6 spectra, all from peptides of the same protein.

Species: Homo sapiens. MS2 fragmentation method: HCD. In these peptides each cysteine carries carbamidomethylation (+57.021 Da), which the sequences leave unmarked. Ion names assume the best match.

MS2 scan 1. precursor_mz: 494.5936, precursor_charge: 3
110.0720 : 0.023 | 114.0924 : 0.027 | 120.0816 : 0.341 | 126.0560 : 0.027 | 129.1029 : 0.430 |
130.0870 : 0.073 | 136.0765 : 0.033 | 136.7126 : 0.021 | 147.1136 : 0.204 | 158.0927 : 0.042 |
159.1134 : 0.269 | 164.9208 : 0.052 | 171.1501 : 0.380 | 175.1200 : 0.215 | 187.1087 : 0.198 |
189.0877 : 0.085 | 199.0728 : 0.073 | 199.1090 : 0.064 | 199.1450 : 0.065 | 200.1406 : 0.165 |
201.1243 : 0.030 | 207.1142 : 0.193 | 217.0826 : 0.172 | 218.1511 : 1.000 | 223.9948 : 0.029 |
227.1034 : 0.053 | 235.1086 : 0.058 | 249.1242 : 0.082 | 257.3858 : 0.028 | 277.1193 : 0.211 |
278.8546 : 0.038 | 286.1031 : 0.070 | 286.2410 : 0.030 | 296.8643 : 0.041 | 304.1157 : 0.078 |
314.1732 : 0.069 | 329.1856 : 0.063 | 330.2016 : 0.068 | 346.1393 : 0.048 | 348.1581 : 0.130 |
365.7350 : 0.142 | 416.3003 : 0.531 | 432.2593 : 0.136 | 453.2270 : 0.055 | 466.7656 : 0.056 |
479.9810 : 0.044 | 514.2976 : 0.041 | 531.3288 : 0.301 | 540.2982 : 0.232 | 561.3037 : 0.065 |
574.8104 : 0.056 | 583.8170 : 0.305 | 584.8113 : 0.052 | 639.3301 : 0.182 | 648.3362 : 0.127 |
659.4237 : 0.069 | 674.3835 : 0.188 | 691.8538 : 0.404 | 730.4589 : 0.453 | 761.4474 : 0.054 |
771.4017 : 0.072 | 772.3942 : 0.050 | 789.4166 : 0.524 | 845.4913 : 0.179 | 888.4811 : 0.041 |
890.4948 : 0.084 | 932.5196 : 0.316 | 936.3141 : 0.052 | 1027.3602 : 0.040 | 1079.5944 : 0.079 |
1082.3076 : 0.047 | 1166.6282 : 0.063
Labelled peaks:
F immonium: 120.08
y1-NH3: 158.09
a2: 159.11
y1: 175.12
b2: 187.11
int. SE-CO: 189.09
int. SE-H2O: 199.07
y3-NH3++: 200.14
int. SF-CO: 207.11
int. SE: 217.08
int. SF: 235.11
int. SES-H2O: 286.10
int. SES: 304.12
y6++: 365.74
y3: 416.30
y8++: 466.77
y4-NH3: 514.30
y4: 531.33
y9++: 540.30
y10-H2O++: 574.81
y10++: 583.82
y11-H2O++: 639.33
y11++: 648.34
y5: 659.42
y12++: 691.85
y6: 730.46
y7: 845.49
y8: 932.52
y9: 1079.59
y10: 1166.63
Possible identities:
* VSESFSDAKDKLR (99%)

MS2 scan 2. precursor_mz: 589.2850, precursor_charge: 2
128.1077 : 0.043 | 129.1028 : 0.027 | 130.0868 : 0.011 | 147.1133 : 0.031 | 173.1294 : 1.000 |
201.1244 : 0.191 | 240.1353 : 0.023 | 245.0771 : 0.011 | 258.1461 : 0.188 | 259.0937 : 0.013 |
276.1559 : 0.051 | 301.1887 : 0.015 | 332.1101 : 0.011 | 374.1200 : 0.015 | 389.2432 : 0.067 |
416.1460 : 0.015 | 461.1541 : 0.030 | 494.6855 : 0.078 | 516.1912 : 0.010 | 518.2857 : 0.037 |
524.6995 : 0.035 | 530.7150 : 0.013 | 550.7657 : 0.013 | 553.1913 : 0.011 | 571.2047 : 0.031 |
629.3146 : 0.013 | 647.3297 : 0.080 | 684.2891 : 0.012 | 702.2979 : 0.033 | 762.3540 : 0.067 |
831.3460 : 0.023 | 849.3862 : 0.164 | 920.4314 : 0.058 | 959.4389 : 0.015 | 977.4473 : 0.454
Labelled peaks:
y1-H2O: 129.10
y1-NH3: 130.09
y1: 147.11
a2: 173.13
b2: 201.12
b3-H2O: 240.14
int. DE: 245.08
b3: 258.15
int. EE: 259.09
y2: 276.16
int. SDE: 332.11
int. DEE: 374.12
y3: 389.24
int. SDEE: 461.15
y4: 518.29
y5-H2O: 629.31
y5: 647.33
y6: 762.35
y7: 849.39
y8: 920.43
y9-H2O: 959.44
y9: 977.45
Possible identities:
* SLGASDEEIEK (99%)

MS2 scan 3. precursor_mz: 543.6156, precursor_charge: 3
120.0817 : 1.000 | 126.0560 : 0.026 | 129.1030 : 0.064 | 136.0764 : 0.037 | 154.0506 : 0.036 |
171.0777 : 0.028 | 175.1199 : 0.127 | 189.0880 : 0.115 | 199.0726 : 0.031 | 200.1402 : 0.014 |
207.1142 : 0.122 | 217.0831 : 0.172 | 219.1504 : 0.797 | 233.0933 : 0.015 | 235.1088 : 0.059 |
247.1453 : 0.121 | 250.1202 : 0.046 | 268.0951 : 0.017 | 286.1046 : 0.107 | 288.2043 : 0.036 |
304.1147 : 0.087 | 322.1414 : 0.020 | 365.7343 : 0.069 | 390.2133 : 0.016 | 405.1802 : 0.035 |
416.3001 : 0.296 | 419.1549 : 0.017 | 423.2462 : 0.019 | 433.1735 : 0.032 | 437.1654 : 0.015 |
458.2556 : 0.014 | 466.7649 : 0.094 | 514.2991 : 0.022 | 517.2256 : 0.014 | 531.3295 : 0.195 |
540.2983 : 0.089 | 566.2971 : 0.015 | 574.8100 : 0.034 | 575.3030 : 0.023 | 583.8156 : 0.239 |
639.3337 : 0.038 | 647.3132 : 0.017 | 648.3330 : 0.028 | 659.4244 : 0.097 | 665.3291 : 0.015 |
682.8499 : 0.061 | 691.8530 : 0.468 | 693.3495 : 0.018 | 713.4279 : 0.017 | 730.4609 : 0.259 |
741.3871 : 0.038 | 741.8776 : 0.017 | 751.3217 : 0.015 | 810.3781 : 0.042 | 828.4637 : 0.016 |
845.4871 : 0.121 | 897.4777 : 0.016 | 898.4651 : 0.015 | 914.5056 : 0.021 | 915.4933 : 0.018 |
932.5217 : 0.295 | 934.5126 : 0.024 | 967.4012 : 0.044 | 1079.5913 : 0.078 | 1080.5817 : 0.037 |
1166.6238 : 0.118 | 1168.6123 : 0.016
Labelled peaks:
F immonium: 120.08
y1: 175.12
int. SE-CO: 189.09
int. SE-H2O: 199.07
y3-NH3++: 200.14
int. SF-CO: 207.11
int. SE: 217.08
a2: 219.15
int. SF: 235.11
b2: 247.15
int. SES-H2O: 286.10
y2: 288.20
int. SES: 304.11
int. SFS: 322.14
y6++: 365.73
y3: 416.30
y7++: 423.25
int. SFSD: 437.17
y8-NH3++: 458.26
y8++: 466.76
y4-NH3: 514.30
y4: 531.33
y9++: 540.30
y10-H2O++: 574.81
y10-NH3++: 575.30
y10++: 583.82
y11-H2O++: 639.33
y11++: 648.33
y5: 659.42
y12-H2O++: 682.85
y12++: 691.85
y6-NH3: 713.43
y6: 730.46
y13++: 741.39
y7-NH3: 828.46
y7: 845.49
y8-H2O: 914.51
y8-NH3: 915.49
y8: 932.52
y9: 1079.59
y10: 1166.62
Possible identities:
* FVSESFSDAKDKLR (99%)

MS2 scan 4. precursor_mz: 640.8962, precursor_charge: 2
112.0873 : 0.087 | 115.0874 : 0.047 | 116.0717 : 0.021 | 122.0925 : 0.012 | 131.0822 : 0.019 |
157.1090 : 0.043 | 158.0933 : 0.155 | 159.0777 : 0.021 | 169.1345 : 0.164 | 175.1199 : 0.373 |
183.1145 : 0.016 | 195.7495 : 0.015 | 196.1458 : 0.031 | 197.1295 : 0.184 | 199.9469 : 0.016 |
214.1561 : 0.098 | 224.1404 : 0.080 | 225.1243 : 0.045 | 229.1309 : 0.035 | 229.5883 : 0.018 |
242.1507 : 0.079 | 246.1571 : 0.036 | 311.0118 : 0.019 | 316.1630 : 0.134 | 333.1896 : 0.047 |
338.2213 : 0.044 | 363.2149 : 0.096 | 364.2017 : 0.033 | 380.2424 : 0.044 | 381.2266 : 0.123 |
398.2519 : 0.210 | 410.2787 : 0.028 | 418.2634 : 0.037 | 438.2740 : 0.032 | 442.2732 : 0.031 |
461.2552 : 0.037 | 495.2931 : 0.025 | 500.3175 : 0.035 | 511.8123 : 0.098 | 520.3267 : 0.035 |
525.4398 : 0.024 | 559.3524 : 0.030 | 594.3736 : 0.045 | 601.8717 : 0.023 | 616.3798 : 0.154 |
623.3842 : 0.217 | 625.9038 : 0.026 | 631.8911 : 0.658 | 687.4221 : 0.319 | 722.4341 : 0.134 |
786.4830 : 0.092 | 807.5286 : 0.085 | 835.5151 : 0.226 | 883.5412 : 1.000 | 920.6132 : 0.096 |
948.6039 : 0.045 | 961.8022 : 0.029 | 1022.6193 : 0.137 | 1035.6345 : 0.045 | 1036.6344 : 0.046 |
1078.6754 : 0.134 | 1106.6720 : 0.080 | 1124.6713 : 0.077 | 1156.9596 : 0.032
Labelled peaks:
R-NH3 immonium: 112.09
int. SA-CO: 131.08
y1-H2O: 157.11
y1-NH3: 158.09
int. SA: 159.08
int. PV-CO: 169.13
y1: 175.12
int. PV: 197.13
a2: 214.16
b2-H2O: 224.14
b2-NH3: 225.12
y2-NH3: 229.13
b2: 242.15
y2: 246.16
y3-NH3: 316.16
y3: 333.19
b3-H2O: 380.24
b3-NH3: 381.23
b3: 398.25
b8++: 418.26
int. PVAGL: 438.27
y9++: 442.27
y10-NH3++: 511.81
y10++: 520.33
y5: 559.35
b5: 594.37
y6: 616.38
precursor-H2O++: 631.89
y7: 687.42
b7: 722.43
y8: 786.48
a8: 807.53
b8: 835.52
y9: 883.54
a9: 920.61
b9: 948.60
y10-NH3: 1022.62
b10: 1035.63
b10 isotope: 1036.63
a11: 1078.68
b11: 1106.67
Possible identities:
* QLRPVAGLLSAR (99%)

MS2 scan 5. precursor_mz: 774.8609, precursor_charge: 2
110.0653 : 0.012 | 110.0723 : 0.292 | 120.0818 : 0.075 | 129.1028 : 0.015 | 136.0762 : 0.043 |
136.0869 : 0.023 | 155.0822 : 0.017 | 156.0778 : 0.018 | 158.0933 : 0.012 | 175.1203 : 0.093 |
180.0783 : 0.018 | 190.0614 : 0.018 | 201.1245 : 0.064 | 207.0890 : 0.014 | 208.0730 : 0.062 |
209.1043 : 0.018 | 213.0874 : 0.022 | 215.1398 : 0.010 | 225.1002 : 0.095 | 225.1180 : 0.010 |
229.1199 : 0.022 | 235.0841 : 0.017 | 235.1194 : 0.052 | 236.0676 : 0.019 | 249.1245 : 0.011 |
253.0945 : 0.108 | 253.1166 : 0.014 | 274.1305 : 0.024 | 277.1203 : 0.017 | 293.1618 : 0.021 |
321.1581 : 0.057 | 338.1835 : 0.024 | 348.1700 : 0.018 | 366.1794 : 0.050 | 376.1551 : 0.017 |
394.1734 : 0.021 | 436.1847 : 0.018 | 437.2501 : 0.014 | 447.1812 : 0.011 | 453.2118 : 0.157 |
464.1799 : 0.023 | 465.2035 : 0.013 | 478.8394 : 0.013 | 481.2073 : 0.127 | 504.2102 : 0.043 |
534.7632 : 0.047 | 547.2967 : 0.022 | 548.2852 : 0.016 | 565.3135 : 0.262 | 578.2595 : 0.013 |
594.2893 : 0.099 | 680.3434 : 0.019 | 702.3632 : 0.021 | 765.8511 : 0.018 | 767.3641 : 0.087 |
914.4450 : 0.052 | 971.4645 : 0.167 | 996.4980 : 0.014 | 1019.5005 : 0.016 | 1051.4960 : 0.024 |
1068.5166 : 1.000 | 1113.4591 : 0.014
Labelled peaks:
H immonium: 110.07
F immonium: 120.08
Y immonium: 136.08
int. PG: 155.08
y1-NH3: 158.09
y1: 175.12
a2: 201.12
int. DH-CO: 225.10
b2: 229.12
int. HP: 235.12
int. DH: 253.09
y2-NH3: 321.16
y2: 338.18
int. LDH: 366.18
y3: 437.25
a4: 453.21
b4: 481.21
int. PGFSD: 504.21
y9++: 534.76
y4-NH3: 548.29
y4: 565.31
b5: 578.26
y10-H2O++: 594.29
y5: 680.34
precursor-H2O++: 765.85
y7: 914.45
y8: 971.46
y9-NH3: 1051.50
y9: 1068.52
Possible identities:
* DLDHPGFSDQVYR (98%)

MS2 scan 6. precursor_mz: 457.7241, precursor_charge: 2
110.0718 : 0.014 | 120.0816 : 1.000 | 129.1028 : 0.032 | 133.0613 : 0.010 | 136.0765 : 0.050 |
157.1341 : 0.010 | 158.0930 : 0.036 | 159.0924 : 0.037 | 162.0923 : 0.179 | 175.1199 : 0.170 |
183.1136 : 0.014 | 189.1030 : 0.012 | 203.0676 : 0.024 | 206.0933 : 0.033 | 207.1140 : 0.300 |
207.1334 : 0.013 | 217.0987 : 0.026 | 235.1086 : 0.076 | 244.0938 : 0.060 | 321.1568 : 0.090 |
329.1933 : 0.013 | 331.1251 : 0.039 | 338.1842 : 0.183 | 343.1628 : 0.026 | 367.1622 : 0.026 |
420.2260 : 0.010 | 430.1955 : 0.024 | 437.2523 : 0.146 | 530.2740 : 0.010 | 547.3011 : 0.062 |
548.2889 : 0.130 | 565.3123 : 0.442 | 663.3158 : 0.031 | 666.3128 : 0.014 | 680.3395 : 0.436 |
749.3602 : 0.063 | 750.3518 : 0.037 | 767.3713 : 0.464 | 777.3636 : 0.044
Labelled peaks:
F immonium: 120.08
Y immonium: 136.08
y1-NH3: 158.09
y1: 175.12
int. SD: 203.07
a2: 207.11
b2-H2O: 217.10
b2: 235.11
int. DQ: 244.09
y2-NH3: 321.16
int. SDQ: 331.13
y2: 338.18
int. DQV: 343.16
y3-NH3: 420.23
int. SDQV: 430.20
y3: 437.25
y4-H2O: 547.30
y4-NH3: 548.29
y4: 565.31
y5-NH3: 663.32
y5: 680.34
y6-H2O: 749.36
y6-NH3: 750.35
y6: 767.37
Possible identities:
* FSDQVYR (99%)

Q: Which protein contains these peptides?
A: Tyrosine 3-monooxygenase (TH, P07101).

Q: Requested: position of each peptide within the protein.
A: DLDHPGFSDQVYR (219-231), FSDQVYR (225-231), QLRPVAGLLSAR (317-328), SLGASDEEIEK (386-396), FVSESFSDAKDKLR (463-476), VSESFSDAKDKLR (464-476).

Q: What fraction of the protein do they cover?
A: 50 of 528 residues, which is 9%.